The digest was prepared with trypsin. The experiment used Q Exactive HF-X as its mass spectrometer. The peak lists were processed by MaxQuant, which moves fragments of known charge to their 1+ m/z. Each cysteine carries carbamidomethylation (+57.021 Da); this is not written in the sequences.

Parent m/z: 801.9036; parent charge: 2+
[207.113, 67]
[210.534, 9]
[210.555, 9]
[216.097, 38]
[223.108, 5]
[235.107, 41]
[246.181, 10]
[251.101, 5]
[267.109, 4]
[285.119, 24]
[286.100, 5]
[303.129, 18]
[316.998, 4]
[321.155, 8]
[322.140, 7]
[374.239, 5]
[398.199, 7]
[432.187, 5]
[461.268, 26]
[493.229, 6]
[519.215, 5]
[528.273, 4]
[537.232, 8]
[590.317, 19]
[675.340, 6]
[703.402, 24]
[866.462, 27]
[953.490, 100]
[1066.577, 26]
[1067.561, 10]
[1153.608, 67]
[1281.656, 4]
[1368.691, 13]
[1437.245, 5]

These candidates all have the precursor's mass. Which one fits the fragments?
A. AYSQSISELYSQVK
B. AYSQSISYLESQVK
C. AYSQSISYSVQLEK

It's B: AYSQSISYLESQVK. In terms of matched b and y ions, the counts are 12 for A, 14 for B and 10 for C.

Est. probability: 0.99
Peaks accounted for:
mz,ion
953.49,y8
1153.61,y10
207.11,a2
235.11,b2
216.10,internal-SQ
866.46,y7
1066.58,y9
461.27,y4
703.40,y6
285.12,internal-SQS-18
590.32,y5
303.13,internal-SQS
1368.69,y12
246.18,y2
537.23,b5
322.14,b3
493.23,internal-SYLE
519.22,b5-18
432.19,b4-18
251.10,internal-YS
223.11,internal-YS-28
374.24,y3
1281.66,y11